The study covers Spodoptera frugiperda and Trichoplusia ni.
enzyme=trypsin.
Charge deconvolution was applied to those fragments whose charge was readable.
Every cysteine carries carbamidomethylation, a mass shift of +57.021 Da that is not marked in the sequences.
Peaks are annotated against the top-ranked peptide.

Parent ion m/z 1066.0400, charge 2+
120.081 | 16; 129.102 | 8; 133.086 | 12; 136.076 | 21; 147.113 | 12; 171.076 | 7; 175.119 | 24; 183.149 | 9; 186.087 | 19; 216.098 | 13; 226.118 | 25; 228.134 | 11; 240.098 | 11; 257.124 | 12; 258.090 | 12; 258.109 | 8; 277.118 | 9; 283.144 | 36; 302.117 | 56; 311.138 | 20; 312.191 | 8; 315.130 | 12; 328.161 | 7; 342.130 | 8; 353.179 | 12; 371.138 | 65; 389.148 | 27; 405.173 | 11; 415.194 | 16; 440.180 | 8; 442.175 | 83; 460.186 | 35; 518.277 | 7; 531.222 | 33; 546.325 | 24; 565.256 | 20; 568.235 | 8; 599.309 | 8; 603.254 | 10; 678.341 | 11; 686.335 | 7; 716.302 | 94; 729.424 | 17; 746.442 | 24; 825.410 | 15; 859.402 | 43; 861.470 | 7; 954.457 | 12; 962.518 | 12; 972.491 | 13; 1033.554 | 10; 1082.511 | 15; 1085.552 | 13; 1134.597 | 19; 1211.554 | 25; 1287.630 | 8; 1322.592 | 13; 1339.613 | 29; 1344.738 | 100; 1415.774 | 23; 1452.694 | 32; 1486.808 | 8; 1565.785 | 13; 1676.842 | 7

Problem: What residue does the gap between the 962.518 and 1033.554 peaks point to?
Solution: A gap of 71.036 fits alanine (A), residue mass 71.037.

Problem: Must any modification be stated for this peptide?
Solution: Yes, record acetylation on the N-terminus.

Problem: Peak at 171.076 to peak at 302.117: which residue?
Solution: That is a gap of 131.041, so it matches methionine (M) (residue mass 131.040).

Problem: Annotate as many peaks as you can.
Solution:
- 147.113: y1
- 546.325: y5
- 746.442: y7
- 861.470: y8
- 962.518: y9
- 1033.554: y10
- 1134.597: y11
- 1344.738: y13
- 1415.774: y14
- 1486.808: y15
- 171.076: b2
- 302.117: b3
- 389.148: b4
- 460.186: b5
- 531.222: b6
- 716.302: b8
- 129.102: y1-H2O
- 972.491: y20-NH3^2
- 371.138: b4-H2O
- 442.175: b5-H2O
- 186.087: int(AN)
- 216.098: int(SQ)
- 257.124: int(AAN)
- 312.191: int(PIT)
- 328.161: int(AANA)
- 599.309: int(PITATD)

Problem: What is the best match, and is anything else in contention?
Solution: [Acetyl]-AGMSAANAAPITATDSLSQALK
Reliability: firm

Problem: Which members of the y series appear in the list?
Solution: y1, y5, y7, y8, y9, y10, y11, y13, y14 and y15.

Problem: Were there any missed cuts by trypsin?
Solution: Zero.

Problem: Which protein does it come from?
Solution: Mediator of RNA polymerase II transcription subunit 18 (LOC118262652, A0A2H1W0Z3, Spodoptera frugiperda), residues 2 to 23.

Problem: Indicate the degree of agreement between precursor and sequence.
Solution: The m/z calculates to 1066.0386, so the error is +1.3 ppm.